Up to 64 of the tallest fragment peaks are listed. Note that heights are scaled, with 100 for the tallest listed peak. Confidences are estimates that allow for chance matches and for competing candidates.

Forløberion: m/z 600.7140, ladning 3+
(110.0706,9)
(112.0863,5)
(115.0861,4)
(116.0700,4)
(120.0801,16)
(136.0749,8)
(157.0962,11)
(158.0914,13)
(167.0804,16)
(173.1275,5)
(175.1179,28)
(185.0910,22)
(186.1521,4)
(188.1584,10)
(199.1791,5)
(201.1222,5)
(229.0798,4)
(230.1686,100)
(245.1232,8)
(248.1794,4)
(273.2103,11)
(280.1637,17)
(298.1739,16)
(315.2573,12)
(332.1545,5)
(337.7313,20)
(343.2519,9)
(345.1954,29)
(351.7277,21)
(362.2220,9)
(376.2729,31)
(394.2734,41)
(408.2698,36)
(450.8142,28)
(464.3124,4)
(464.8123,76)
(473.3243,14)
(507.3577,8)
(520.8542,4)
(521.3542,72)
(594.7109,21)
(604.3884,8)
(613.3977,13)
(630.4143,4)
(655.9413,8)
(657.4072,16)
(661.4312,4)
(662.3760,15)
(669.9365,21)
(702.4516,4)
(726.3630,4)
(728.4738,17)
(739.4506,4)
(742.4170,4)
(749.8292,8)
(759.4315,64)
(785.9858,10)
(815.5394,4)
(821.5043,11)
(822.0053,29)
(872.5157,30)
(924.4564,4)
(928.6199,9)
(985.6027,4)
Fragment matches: 175.1179: y1, 662.3760: y6, 759.4315: y7, 872.5157: y8, 985.6027: y9, 728.4738: y11^2, 345.1954: b1, 702.4516: b2, 351.7277: b2^2, 815.5394: b3, 408.2698: b3^2, 928.6199: b4, 464.8123: b4^2, 521.3542: b5^2, 613.3977: b7^2, 669.9365: b8^2, 158.0914: y1-NH3, 245.1232: y2-NH3, 332.1545: y3-NH3, 604.3884: b7-H2O^2, 661.4312: b8-NH3^2, 594.7109: prec-H2O^3, 157.0962: PS-CO internal, 167.0804: PS-H2O internal, 173.1275: SI-CO internal, 185.0910: PS internal, 201.1222: SI internal, 280.1637: LPS-H2O internal, 298.1739: LPS internal, 112.0863: imm(R-NH3), 230.1686: tag ion
Match: [TMT6plex]-DK[TMT6plex]LILPSIISSR
How sure: 0.99
Molecular formula: C76[13C]8H148N18[15N]2O22
Cleavages seen: 9 of 11
From protein: Methanethiol oxidase (Selenbp1, Q8VIF7)
Species: Rattus norvegicus
Stretches of unproven order: I9-S11

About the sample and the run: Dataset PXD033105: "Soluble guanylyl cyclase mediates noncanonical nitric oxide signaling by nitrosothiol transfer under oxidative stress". Organisms in this study: Mus musculus and Rattus norvegicus. Protein cleavage by trypsin. The measurements were made on Q Exactive HF.